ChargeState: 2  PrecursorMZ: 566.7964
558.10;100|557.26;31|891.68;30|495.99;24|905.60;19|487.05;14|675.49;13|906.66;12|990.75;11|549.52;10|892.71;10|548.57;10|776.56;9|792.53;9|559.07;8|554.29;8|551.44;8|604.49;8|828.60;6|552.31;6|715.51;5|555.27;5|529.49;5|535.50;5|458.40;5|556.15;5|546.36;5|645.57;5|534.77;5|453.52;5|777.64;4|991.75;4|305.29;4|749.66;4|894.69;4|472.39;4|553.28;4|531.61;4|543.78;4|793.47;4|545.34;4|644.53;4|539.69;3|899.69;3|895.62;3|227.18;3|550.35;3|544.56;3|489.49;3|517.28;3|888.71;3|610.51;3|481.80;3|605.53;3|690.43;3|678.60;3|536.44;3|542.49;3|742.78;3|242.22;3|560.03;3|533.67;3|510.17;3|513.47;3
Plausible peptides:
1. AAVDTADALASK [very high]
Chemical formula: C47H81N13O19 | Precursor error: +1.0 ppm | Share of listed intensity explained: 54% | Bonds covered: 9 of 11 | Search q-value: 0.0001 | Protein's organism: Selaginella moellendorffii
Annotation:
305.29	y3
489.49	y5
604.49	y6
675.49	y7
776.56	y8
891.68	y9
990.75	y10
495.99	y10^2+
242.22	b3
458.40	b5
529.49	b6
644.53	b7
715.51	b8
828.60	b9
899.69	b10
472.39	y5-NH3
487.05	y10-H2O^2+
558.10	prec-H2O^2+
605.53	y6 isotope
777.64	y8 isotope
892.71	y9 isotope
991.75	y10 isotope

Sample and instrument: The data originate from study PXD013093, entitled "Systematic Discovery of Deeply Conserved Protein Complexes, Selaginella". The biological material was derived from Selaginella moellendorffii. The sample was digested using trypsin. Instrument | Orbitrap Fusion Lumos. Expect fragment mass errors of up to 0.5 m/z.